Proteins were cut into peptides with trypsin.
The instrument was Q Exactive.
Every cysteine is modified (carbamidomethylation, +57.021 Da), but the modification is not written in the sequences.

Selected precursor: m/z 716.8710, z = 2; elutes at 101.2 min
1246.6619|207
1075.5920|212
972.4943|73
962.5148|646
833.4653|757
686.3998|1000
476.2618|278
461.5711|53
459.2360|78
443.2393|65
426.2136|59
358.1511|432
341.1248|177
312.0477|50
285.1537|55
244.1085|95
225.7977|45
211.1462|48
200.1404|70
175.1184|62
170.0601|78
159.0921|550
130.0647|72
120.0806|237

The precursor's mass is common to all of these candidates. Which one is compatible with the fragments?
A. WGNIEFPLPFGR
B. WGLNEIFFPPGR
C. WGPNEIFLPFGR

Pick A, WGNIEFPLPFGR.

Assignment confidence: 0.99
Marked peaks: 686.3998: y6; 833.4653: y7; 962.5148: y8; 159.0921: Imm-W; 358.1511: b3; 476.2618: y4; 120.0806: Imm-F; 1075.5920: y9; 1246.6619: y11; 341.1248: b3-NH3; 244.1085: b2; 459.2360: y4-NH3; 175.1184: y1; 285.1537: int(GNI); 211.1462: int(PL)